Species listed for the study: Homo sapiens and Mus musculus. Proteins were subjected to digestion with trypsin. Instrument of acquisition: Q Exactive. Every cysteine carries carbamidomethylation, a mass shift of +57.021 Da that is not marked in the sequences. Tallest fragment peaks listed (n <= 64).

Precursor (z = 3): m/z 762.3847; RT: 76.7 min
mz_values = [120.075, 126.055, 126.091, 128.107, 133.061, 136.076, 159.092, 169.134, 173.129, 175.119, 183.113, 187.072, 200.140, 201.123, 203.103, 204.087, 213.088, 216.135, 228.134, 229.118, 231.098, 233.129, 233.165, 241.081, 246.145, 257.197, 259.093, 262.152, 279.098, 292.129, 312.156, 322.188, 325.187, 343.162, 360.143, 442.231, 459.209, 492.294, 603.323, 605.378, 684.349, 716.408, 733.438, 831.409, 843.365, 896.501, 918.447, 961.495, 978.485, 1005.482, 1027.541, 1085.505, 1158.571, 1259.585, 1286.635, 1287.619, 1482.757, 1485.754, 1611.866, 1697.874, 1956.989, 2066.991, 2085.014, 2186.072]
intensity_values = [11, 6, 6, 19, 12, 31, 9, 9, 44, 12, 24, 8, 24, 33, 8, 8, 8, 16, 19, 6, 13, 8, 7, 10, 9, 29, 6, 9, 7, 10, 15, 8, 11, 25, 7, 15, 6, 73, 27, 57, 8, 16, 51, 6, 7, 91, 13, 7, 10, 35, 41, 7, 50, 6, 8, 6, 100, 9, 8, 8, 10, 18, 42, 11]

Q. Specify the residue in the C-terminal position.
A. R (arginine).

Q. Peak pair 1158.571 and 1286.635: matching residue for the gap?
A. Subtraction gives 128.064, which matches the residue mass of glutamine (Q) (128.059).

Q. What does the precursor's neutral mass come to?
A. Taking the proton mass 1.00728 off the m/z and then multiplying by 3 gives 2284.132 Da.

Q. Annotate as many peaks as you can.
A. 175.119 y1 +R, 322.188 y2 +F, 492.294 y4 +GL, 605.378 y5 +I, 733.438 y6 +Q, 896.501 y7 +Y, 1027.541 y8 +M, 1158.571 y9 +M, 1286.635 y10 +Q, 1482.757 y12 +PV, 1697.874 y14 +SK, 978.485 y16^2 +Q(deam)E, 2085.014 y17 +E, 2186.072 y18 +T, 201.123 b2 +VT, 459.209 b4 +EQ(deam), 716.408 y6-NH3, 2066.991 y17-H2O, 183.113 b2-H2O, 312.156 b3-H2O, 173.129 a2, 200.140 internal VQ-CO, 203.103 internal TE-CO, 213.088 internal TE-H2O, 216.135 internal SK, 228.134 internal VQ, 231.098 internal TE, 241.081 internal EQ(deam)-H2O, 259.093 internal EQ(deam), 292.129 internal YQ, 325.187 internal PVQ, 360.143 internal TEQ(deam), 442.231 internal ESKP, 136.076 imm. Y

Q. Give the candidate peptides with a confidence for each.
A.
1. VTEQ(deam)ESKPVQMMYQIGLFR (strong)
2. VTEQESKPVQMMYQIGLFR via the M+1 peak (very weak)